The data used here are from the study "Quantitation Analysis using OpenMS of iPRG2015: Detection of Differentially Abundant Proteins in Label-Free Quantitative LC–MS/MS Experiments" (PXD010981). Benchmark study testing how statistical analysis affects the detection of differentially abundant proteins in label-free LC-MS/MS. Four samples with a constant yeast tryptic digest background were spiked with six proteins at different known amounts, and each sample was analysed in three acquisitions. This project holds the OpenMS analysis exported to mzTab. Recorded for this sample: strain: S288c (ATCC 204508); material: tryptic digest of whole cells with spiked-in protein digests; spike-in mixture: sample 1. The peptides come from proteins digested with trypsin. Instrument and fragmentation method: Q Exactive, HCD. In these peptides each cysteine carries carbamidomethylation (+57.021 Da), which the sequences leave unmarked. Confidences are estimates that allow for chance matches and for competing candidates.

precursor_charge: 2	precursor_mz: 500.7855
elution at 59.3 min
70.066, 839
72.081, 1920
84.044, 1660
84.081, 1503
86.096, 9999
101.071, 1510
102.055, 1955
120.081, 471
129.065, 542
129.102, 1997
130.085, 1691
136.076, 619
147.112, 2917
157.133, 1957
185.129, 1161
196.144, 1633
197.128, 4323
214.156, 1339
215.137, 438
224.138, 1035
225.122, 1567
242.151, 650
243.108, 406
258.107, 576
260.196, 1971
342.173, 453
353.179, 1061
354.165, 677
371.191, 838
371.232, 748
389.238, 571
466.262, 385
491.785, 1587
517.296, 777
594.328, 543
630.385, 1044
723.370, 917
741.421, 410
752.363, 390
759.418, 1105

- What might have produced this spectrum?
  QLELQELK (prob. 0.99)

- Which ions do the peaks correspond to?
  84.04 is imm E-H2O | 84.08 is imm K-NH3 | 86.10 is imm L/I | 101.07 is a1 | 102.06 is imm E | 129.10 is y1-H2O | 130.09 is y1-NH3 | 147.11 is y1 | 214.16 is a2 | 224.14 is b2-H2O | 225.12 is b2-NH3 | 242.15 is b2 | 258.11 is int(QE) | 260.20 is y2 | 353.18 is b3-H2O | 354.17 is b3-NH3 | 371.19 is b3 | 371.23 is y3-H2O | 389.24 is y3 | 466.26 is b4-H2O | 491.79 is precursor-H2O++ | 517.30 is y4 | 594.33 is b5-H2O | 630.39 is y5 | 723.37 is b6-H2O | 759.42 is y6

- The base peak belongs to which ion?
  The peak at m/z 86.096 belongs to imm L/I, i.e. the immonium ion of leucine or isoleucine.

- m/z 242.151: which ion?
  m/z 242.151, ion b2, the first 2 residues (QL), charge 1+.